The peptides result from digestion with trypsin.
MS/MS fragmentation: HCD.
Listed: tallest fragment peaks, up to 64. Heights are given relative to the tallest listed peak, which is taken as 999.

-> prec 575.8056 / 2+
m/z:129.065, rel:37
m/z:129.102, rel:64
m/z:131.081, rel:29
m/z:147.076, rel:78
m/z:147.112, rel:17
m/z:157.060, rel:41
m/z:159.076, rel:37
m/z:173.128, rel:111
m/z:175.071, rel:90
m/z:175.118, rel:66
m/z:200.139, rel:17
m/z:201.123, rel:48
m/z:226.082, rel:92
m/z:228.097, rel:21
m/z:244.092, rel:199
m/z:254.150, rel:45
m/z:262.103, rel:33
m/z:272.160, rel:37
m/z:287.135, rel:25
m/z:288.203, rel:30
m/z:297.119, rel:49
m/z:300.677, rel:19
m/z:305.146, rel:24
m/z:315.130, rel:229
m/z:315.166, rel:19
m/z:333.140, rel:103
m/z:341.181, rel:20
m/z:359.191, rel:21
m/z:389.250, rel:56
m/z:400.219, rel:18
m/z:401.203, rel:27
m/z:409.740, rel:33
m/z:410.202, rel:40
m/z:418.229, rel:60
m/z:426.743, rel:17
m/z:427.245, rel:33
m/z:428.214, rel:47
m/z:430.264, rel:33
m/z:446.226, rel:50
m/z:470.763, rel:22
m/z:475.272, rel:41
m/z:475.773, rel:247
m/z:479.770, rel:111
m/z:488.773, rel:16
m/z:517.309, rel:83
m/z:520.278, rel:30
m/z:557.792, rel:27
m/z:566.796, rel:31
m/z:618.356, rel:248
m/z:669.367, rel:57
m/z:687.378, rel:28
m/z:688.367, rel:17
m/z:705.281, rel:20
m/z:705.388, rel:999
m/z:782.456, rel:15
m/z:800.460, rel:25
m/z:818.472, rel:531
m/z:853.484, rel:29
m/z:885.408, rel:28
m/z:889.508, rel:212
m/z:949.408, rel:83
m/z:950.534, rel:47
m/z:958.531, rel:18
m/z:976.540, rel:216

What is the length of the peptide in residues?
A total of 11 residues.

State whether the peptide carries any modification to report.
None to report.

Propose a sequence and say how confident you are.
SSSALSTQTIR
Conf.: confident, 99%

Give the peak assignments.
mz,ion
131.081,internal-SA-28
147.076,a_2
157.060,b_2-18
159.076,internal-SA
173.128,internal-LS-28
175.071,b_2
175.118,y_1
201.123,internal-LS
244.092,b_3-18
254.150,internal-SAL-18
262.103,b_3
272.160,internal-SAL
288.203,y_2
300.677,y_5-18^2+
305.146,a_4
315.130,b_4-18
333.140,b_4
359.191,internal-SSAL
389.250,y_3
409.740,y_7^2+
418.229,a_5
428.214,b_5-18
446.226,b_5
479.770,y_9-18^2+
488.773,y_9^2+
517.309,y_4
566.796,precursor-18^2+
618.356,y_5
687.378,y_6-18
688.367,y_6-17
705.388,y_6
800.460,y_7-18
818.472,y_7
889.508,y_8
958.531,y_9-18
976.540,y_9